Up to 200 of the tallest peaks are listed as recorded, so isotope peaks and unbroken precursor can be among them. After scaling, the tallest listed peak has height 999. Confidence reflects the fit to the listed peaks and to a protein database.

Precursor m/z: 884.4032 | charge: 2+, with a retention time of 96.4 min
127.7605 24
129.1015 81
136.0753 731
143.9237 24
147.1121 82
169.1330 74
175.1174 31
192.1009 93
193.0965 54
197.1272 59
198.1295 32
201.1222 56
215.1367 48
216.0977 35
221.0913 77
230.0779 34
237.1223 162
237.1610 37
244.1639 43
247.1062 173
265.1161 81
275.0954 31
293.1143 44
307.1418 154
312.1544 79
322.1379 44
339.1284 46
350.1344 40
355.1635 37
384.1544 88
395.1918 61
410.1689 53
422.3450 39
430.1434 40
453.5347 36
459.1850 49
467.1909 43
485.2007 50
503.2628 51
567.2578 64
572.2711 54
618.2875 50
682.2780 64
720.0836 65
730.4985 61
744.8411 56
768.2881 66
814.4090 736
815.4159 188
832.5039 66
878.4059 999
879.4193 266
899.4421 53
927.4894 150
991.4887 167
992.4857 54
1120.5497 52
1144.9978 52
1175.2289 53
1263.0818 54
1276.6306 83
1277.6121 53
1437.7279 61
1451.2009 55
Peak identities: 129.10 (y1-H2O); 136.08 (imm(Y)); 147.11 (y1); 169.13 (int(PV-CO)); 193.10 (int(YG-CO)); 197.13 (int(PV)); 221.09 (int(YG)); 237.12 (a2); 247.11 (b2-H2O); 265.12 (b2); 307.14 (y2); 312.15 (int(PVD)); 322.14 (int(TYG)); 350.13 (int(GYE)); 384.15 (int(YGY)); 410.17 (b3-H2O); 459.19 (int(PVDM[+15.9949])); 467.19 (b4-H2O); 485.20 (b4); 503.26 (y4-CH4SO); 567.26 (y4); 572.27 (int(PVDM[+15.9949]L)); 618.29 (y5-CH4SO); 814.41 (y7-CH4SO); 815.42 (y7-CH4SO isotope); 878.41 (y7); 927.49 (y8-CH4SO); 991.49 (y8); 992.49 (y8 isotope)
Top hit: YTYGYEIPVDM[+15.9949]LC[+57.0215]K [99%]
Modified residues: oxidation on M11 and carbamidomethylation on C13 | Chemical formula: C80H118N16O25S2 | Theoretical neutral mass: 1766.7895 Da | Cleavages seen: 7 of 13 | Protein: Proteasome subunit alpha type (MEDL_52986, A0A8S3UDH9) | Position in protein: 103-116 | Organism: Mytilus edulis | Order not shown by the fragments: Y1-T2, Y3-G4, Y5-E6, P8-D10, M11-L12

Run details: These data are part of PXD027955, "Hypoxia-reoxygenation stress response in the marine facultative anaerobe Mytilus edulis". Origin (species): Mytilus edulis. Enzyme used for proteolysis: trypsin. For these measurements the instrument was Q Exactive.